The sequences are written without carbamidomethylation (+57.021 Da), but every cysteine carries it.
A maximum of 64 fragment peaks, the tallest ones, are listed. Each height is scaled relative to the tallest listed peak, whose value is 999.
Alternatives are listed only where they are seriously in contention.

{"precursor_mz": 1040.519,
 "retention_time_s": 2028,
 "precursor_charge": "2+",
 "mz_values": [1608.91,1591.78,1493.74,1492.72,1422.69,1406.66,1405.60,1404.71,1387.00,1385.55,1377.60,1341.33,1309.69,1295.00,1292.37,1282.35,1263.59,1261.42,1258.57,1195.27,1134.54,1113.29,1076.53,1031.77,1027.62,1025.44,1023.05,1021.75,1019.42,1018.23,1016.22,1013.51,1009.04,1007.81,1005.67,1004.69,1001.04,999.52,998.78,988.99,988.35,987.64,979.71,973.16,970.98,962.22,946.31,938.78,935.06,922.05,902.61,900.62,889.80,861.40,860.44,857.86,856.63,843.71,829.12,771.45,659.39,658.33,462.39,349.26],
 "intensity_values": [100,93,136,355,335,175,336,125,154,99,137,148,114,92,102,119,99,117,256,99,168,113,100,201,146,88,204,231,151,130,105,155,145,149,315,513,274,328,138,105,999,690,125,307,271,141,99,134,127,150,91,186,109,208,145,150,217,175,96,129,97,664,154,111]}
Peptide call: VSMGNVSFETQEIPVISDK (99%)
Modified residues: none
Calculated mass: 2079.0194 Da
Matched intensity: 28%
Backbone bonds with an ion: 9 of 18
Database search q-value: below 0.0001
Organism: Eubacterium limosum
Measured neutral mass: 2079.023 Da
Residues whose order the peaks leave open: V1-N5, E9-Q11, P14-V15, S17-K19
Fragment annotation: 658.33 -> y6; 1492.72 -> y13; 1405.60 -> y12; 1422.69 -> b13; 1258.57 -> y11; 1031.77 -> prec-H2O^2; 900.62 -> y8; 1406.66 -> y12+i; 462.39 -> y4; 1493.74 -> y13+i; 771.45 -> y7; 1404.71 -> b13-H2O; 1309.69 -> b12; 349.26 -> y3; 659.39 -> y6+i; 1591.78 -> y14

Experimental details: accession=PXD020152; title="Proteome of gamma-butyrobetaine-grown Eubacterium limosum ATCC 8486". The sample analysed here came from Eubacterium limosum. Recorded for this sample: strain: ATCC 8486; genome: CP019962.1; material: cells; treatment: gamma-butyrobetaine as growth substrate; dose: 50 mM; medium: defined anaerobic low salt medium. Digestion of the proteins employed trypsin. The instrument in this experiment was Orbitrap Fusion. Low-resolution MS/MS; allow 0.5 m/z on fragment masses.